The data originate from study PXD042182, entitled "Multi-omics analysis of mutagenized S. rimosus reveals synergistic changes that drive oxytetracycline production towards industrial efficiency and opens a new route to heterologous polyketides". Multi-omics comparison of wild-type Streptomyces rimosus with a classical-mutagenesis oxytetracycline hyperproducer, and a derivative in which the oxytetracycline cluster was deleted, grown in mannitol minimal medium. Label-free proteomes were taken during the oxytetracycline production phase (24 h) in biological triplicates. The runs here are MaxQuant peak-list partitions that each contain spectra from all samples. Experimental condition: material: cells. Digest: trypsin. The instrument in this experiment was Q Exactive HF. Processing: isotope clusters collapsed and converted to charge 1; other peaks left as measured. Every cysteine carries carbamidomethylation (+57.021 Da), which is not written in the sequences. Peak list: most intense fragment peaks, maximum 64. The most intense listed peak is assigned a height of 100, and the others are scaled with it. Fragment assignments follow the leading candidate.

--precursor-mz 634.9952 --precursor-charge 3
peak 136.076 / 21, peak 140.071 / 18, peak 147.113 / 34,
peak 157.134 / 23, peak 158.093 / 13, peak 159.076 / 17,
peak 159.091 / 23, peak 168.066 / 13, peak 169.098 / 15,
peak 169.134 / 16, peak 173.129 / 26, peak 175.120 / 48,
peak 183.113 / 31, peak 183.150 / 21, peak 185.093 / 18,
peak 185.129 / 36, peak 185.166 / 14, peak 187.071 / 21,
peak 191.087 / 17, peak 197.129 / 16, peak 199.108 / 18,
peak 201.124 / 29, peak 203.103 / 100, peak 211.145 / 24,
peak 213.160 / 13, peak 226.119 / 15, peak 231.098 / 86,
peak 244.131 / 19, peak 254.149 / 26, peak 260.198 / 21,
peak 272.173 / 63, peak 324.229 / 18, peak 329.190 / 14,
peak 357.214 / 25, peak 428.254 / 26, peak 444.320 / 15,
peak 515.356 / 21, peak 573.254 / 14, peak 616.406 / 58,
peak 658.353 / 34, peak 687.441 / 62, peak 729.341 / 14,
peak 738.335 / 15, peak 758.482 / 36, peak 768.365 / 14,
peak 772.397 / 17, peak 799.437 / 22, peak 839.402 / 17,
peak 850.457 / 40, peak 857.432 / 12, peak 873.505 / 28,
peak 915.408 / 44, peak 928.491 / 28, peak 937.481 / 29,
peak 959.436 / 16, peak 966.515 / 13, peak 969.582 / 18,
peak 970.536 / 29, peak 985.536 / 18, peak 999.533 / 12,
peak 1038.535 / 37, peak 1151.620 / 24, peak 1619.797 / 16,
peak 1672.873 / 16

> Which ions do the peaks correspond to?
a2 203.10; b2 231.10; y7 687.44; y6 616.41; y8 758.48; y1 147.11; y9 873.51; y9-H2O++ 428.25; LDK internal 357.21; y5 515.36; y2 260.20; AAT internal 244.13; b9 959.44; y17 1672.87; y4 444.32; AAT-H2O internal 226.12; b11++ 573.25

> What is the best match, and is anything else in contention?
TELDKAEGDADAATAALIK
Posterior probability: 0.99

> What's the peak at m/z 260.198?
m/z 260.198 is due to y2, that is, the last 2 residues (IK), charge 1+.